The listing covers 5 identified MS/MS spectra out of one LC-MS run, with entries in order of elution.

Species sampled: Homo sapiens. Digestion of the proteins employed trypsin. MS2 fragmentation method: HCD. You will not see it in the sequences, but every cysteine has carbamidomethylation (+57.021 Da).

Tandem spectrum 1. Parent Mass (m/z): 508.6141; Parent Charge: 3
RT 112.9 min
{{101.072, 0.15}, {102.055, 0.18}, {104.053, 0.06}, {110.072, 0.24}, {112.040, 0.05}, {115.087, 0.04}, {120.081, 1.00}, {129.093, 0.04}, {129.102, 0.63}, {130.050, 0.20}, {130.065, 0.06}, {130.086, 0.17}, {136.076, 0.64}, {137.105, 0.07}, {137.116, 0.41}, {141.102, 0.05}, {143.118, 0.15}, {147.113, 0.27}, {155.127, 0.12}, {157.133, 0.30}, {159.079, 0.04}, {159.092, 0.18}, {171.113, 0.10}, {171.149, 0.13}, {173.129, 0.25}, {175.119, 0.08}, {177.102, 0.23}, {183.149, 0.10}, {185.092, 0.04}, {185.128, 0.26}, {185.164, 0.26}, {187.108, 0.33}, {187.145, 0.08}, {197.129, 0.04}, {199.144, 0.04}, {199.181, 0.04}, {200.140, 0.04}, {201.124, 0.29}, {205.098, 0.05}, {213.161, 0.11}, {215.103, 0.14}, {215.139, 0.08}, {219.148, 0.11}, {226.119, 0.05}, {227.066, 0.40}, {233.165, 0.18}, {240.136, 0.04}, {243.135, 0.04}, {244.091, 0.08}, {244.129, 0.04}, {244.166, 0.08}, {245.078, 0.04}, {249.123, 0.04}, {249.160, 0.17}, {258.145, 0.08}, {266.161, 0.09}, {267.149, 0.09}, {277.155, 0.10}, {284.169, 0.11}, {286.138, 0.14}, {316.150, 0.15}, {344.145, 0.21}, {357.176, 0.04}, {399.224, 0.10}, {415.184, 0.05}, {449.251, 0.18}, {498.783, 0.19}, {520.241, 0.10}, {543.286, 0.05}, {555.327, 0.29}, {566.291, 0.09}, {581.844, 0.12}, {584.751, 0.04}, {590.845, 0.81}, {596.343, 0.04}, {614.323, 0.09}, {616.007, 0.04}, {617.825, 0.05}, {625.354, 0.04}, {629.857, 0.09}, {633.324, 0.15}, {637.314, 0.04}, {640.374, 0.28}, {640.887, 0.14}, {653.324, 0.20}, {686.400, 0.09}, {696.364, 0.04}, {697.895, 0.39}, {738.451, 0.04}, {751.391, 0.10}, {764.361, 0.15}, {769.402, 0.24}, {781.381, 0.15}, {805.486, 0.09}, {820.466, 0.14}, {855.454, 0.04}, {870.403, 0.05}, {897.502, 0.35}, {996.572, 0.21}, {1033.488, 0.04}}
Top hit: (ac)-SDVAIVKEGWLHK
Assignment confidence: very strong, 99%
Calculated monoisotopic mass: 1522.8144 Da
Taxon: Homo sapiens
Stretches of unproven order: E8-L11
What each peak is: a1 at 102.055 | H immonium at 110.072 | y1-18 at 129.102 | b1 at 130.050 | y1-17 at 130.086 | y1 at 147.113 | W immonium at 159.092 | b2-18 at 227.066 | b2 at 245.078 | y2-18 at 266.161 | y2-17 at 267.149 | y2 at 284.169 | int. DVA at 286.138 | a3 at 316.150 | b3 at 344.145 | int. DVAI at 399.224 | b4 at 415.184 | y7^2 at 449.251 | y8^2 at 498.783 | y9^2 at 555.327 | y10-18^2 at 581.844 | y10^2 at 590.845 | y11^2 at 640.374 | y12^2 at 697.895 | y6-18 at 751.391 | y6 at 769.402 | y7 at 897.502 | y8 at 996.572

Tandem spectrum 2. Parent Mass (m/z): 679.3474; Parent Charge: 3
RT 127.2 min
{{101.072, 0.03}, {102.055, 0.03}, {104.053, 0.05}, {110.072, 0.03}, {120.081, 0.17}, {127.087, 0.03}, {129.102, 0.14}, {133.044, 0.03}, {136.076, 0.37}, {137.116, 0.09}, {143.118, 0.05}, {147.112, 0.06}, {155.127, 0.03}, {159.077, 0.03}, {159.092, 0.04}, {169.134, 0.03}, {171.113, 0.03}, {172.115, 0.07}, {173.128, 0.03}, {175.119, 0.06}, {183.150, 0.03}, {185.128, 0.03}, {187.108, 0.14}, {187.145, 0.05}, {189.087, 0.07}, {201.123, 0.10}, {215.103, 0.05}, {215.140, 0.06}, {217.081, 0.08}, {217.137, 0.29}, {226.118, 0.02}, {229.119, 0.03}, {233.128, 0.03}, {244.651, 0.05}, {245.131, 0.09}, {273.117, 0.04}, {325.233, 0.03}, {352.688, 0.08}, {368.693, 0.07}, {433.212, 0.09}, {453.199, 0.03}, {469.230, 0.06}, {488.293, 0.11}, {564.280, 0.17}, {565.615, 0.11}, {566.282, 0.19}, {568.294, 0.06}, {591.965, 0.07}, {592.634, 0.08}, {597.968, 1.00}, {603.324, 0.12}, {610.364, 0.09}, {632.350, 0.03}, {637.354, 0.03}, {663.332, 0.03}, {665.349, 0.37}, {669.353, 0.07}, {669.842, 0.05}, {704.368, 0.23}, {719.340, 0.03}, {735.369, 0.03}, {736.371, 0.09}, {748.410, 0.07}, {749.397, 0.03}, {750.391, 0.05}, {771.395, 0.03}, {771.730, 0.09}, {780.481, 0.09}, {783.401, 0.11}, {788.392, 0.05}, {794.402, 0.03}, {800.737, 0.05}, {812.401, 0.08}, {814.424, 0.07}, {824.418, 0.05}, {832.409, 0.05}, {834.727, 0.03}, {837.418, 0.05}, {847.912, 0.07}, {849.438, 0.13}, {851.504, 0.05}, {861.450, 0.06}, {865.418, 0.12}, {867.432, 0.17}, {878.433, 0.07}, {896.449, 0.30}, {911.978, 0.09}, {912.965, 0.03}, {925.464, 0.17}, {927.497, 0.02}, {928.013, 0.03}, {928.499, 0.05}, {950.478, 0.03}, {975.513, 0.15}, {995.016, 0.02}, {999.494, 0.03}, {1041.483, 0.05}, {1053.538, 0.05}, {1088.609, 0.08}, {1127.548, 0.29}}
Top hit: MLPPEELVPYYTDAKNR
Assignment confidence: very strong, 99%
Calculated monoisotopic mass: 2035.0085 Da
Taxon: Homo sapiens
Stretches of unproven order: M1-L2, P4-V8, P9-Y10, A14-N16
What each peak is: E immonium at 102.055 | M immonium at 104.053 | Y immonium at 136.076 | y1 at 175.119 | a2 at 217.137 | y4^2 at 244.651 | b2 at 245.131 | y6^2 at 352.688 | int. PPEE at 453.199 | int. PEEL at 469.230 | y4 at 488.293 | y9^2 at 564.280 | y14^3 at 565.615 | int. PPEEL at 566.282 | int. PEELV at 568.294 | y15^3 at 597.968 | y5 at 603.324 | int. PPEELV at 665.349 | y6 at 704.368 | y7 at 867.432 | y15^2 at 896.449 | y9 at 1127.548

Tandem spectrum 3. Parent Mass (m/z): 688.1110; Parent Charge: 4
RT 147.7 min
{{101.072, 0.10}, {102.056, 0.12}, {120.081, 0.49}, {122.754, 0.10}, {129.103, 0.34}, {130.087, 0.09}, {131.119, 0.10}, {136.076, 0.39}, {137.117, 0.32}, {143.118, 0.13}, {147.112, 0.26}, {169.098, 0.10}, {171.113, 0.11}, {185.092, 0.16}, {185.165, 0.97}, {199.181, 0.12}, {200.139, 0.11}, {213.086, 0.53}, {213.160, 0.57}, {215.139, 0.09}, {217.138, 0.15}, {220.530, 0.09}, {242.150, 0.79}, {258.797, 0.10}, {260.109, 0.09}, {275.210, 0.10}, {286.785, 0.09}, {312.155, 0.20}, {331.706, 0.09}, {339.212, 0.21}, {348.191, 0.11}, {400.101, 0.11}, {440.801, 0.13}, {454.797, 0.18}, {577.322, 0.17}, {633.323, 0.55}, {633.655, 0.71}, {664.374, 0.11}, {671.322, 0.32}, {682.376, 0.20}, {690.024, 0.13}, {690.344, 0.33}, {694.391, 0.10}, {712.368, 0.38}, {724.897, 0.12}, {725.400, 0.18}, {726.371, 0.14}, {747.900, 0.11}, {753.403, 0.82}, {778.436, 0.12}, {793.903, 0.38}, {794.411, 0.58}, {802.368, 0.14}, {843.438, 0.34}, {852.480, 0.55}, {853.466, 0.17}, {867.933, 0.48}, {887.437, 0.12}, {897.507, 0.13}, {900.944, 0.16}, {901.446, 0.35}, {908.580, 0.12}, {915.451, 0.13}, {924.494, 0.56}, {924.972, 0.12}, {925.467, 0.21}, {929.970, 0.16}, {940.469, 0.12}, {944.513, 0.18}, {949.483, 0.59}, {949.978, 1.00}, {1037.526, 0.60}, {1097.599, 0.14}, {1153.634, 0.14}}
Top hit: GFGHIGIAVPDVYSACKRFEELGVK
Assignment confidence: strong, 90%
Calculated monoisotopic mass: 2748.4058 Da
Taxon: Homo sapiens
Stretches of unproven order: G1-I7, S14-V24
What each peak is: E immonium at 102.056 | F immonium at 120.081 | y1-18 at 129.103 | y1-17 at 130.087 | Y immonium at 136.076 | y1 at 147.112 | int. GIA at 242.150 | int. VPD at 312.155 | y16^3 at 633.323 | y16^3 iso1 at 633.655 | b7 at 682.376 | y18^3 at 690.024 | y12^2 at 712.368 | b8 at 753.403 | y13^2 at 793.903 | y13^2 iso1 at 794.411 | y14^2 at 843.438 | b9 at 852.480 | y15^2 at 900.944 | y16-18^2 at 940.469 | y16^2 at 949.483 | y16^2 iso1 at 949.978

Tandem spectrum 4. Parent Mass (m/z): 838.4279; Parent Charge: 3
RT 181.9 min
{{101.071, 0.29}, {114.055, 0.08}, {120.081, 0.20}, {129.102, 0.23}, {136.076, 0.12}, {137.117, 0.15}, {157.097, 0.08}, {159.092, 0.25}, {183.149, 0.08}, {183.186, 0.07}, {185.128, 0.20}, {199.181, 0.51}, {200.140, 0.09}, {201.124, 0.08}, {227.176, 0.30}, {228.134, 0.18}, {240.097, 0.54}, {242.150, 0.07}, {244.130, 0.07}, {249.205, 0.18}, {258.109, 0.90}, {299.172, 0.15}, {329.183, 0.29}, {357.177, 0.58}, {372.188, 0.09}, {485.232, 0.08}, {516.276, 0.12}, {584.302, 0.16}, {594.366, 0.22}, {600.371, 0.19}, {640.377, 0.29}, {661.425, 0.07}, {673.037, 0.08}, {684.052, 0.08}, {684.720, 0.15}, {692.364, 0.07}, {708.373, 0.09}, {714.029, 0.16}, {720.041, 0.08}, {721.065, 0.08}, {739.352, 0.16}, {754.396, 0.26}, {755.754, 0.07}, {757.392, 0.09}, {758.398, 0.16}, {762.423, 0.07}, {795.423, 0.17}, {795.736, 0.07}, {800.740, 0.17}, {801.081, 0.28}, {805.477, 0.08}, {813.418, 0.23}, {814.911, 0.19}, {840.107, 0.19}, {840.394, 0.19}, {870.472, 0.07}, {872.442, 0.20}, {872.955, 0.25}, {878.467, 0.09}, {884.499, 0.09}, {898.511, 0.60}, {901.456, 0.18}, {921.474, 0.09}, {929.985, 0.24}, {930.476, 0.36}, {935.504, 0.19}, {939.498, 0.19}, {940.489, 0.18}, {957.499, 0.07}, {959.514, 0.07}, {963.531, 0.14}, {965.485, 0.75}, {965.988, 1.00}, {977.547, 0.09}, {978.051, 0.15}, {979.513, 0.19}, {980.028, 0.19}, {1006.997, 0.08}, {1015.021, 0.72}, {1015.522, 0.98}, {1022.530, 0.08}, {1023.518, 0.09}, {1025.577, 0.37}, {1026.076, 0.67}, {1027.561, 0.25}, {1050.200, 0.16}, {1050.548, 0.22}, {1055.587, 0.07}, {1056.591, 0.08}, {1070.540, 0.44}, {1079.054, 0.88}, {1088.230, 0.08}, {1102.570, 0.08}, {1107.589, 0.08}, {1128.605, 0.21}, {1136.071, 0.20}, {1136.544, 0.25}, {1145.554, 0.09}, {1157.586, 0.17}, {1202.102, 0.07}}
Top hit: (ac)-ASGVQVADEVCRIFYDMKVRK
Assignment confidence: very strong, 99%
Calculated monoisotopic mass: 2512.2566 Da
Taxon: Homo sapiens
Stretches of unproven order: S2-G3, E9-V10, C11-F14, Y15-D16, M17-K21
What each peak is: Q immonium at 101.071 | b1 at 114.055 | F immonium at 120.081 | y1-18 at 129.102 | Y immonium at 136.076 | b3-18 at 240.097 | int. SGV at 244.130 | b3 at 258.109 | int. QVA at 299.172 | a4 at 329.183 | b4 at 357.177 | int. SGVQ at 372.188 | b5 at 485.232 | b6 at 584.302 | y5 at 661.425 | y11^2 at 758.398 | y20^3 at 800.740 | y20^3 iso1 at 801.081 | y13^2 at 872.442 | y14-17^2 at 921.474 | y14^2 at 929.985 | y7 at 939.498 | y15^2 at 965.485 | y15^2 iso1 at 965.988 | y16^2 at 1015.021 | y16^2 iso1 at 1015.522 | y17-17^2 at 1070.540 | y17^2 at 1079.054 | y18^2 at 1128.605

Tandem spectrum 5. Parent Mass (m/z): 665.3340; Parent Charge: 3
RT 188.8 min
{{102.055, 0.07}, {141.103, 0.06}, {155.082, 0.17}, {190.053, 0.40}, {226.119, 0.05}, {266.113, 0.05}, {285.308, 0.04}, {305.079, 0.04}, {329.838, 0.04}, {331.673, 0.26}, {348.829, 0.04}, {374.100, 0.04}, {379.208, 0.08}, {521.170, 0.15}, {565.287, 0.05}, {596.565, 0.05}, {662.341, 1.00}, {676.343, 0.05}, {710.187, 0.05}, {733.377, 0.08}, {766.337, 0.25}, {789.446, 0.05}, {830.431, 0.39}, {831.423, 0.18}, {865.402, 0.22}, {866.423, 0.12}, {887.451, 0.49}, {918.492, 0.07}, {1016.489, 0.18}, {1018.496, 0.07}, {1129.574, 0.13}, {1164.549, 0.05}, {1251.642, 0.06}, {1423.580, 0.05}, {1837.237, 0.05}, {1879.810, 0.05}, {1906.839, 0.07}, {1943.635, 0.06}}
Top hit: (ac)-M(ox)DSFKVVLEGPAPWGFR
Assignment confidence: very strong, 99%
Calculated monoisotopic mass: 1992.9768 Da
Taxon: Homo sapiens
Stretches of unproven order: S3-V6, G15-R17
What each peak is: E immonium at 102.055 | int. GP at 155.082 | b1 at 190.053 | int. GPA at 226.119 | b2 at 305.079 | y5^2 at 331.673 | b3-18 at 374.100 | y3 at 379.208 | b4-18 at 521.170 | y4 at 565.287 | y5 at 662.341 | y6 at 733.377 | b6 at 766.337 | y7 at 830.431 | b7 at 865.402 | y8 at 887.451 | y9 at 1016.489 | y10 at 1129.574 | b10 at 1164.549